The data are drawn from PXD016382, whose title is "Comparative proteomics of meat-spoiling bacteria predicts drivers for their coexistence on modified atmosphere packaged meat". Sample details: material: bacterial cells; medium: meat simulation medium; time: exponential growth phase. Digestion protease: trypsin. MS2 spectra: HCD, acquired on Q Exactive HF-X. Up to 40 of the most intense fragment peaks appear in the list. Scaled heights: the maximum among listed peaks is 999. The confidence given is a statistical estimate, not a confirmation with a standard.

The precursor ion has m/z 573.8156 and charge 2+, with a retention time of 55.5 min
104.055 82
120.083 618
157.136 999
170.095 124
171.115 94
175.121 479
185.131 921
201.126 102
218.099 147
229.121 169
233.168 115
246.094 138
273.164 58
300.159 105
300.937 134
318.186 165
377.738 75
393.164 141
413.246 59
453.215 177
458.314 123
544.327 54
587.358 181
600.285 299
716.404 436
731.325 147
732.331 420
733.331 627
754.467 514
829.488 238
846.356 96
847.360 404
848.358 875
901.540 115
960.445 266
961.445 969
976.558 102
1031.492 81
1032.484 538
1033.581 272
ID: NMFPLAALNR, 90%
Modifications: none
Molecular formula: C51H83N15O13S
Bonds covered: 4 of 9
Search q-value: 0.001
Observed mass: 1145.617 Da
Peak assignments:
- 104.055: M immonium
- 120.083: F immonium
- 175.121: y1
- 218.099: a2
- 246.094: b2
- 377.738: y7^2
- 393.164: b3
- 544.327: y5
- 754.467: y7
- 901.540: y8
Likely interfering peptide: IGFIEEGILR [z=2] - b2 171.115, b3 318.186, y4 458.314, y5 587.358, y6 716.404, y7 829.488, y8 976.558, y9 1033.581